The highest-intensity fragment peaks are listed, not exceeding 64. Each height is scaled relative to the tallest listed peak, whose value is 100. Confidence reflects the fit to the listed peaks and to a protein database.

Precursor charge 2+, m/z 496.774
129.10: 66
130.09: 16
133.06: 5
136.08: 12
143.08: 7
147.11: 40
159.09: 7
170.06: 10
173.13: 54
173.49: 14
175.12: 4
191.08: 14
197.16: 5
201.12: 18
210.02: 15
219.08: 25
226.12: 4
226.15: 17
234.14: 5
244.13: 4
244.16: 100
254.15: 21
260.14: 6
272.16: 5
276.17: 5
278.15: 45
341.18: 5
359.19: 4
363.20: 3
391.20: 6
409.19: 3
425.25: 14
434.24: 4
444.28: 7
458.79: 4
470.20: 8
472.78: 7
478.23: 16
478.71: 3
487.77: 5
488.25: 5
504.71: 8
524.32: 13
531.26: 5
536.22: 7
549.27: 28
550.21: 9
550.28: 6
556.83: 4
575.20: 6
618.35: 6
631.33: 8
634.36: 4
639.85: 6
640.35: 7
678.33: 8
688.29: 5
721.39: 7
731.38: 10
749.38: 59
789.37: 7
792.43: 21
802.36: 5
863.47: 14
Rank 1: SIASFKDPK
Certainty: 0.99
Runners-up: nothing close
PTMs: none | Molecular formula: C45H73N11O14 | Taxon: Mus musculus | Neutral mass: 991.533 Da | Peptide ends: one end was not made by the enzyme | Order not shown by the fragments: S1-I2, F5-K6
Ions assigned: 147.11 y1; 244.16 y2; 721.39 y6; 792.43 y7; 201.12 b2; 272.16 b3; 359.19 b4; 634.36 b6; 749.38 b7; 129.10 y1-H2O; 130.09 y1-NH3; 226.15 y2-H2O; 254.15 b3-H2O; 341.18 b4-H2O; 731.38 b7-H2O; 173.13 a2; 487.77 p-H2O(2+); 488.25 p-NH3(2+); 244.13 int(KD); 276.17 int(FK); 363.20 int(SFK); 391.20 int(FKD); 434.24 int(ASFK); 478.23 int(SFKD)

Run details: The sample comes from Mus musculus. Protease for the digest: trypsin. Instrument = Orbitrap Fusion Lumos; fragmentation = HCD.